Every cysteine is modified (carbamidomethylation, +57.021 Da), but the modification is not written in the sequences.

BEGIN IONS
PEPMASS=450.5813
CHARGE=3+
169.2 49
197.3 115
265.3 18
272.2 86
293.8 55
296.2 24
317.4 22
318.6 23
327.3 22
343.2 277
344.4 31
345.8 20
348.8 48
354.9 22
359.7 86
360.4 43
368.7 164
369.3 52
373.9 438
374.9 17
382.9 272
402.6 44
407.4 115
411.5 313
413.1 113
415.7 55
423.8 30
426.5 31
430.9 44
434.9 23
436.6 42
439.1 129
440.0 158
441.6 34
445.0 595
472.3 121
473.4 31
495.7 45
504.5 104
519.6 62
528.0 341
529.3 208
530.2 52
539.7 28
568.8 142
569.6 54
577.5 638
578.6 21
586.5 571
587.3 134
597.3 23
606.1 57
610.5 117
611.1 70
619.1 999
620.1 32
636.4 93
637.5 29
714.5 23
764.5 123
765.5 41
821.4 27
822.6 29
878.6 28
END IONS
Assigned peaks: 529.3 is y5+, 586.5 is y6+ +G, 293.8 is y6++, 343.2 is y7++ +V, 597.3 is y11++, 764.5 is b6+, 382.9 is b6++, 821.4 is b7+ +G, 411.5 is b7++, 373.9 is b6-H2O++, 445.0 is precursor-H2O+++, 530.2 is y5+ M+1, 587.3 is y6+ M+1, 765.5 is b6+ M+1
Candidate sequences:
- RNK[+15.9949]YSVGIGP[+15.9949]AR - fair, 75%
- RNK[+15.9949]YSVGGIP[+15.9949]AR - speculative, 15%
These differ by one swap of neighbours.
Precursor neutral mass: 1348.722 Da

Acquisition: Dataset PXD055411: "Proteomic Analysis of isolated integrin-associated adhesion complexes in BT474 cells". Species: Homo sapiens. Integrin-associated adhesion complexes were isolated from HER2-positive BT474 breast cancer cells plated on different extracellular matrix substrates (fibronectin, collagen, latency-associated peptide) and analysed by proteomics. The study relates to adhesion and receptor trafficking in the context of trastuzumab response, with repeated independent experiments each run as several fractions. Sample conditions: strain: BT474; material: isolated integrin-associated adhesion complexes. These spectra were measured on LTQ FT. Fragment masses are of low resolution, good to about 0.5 m/z.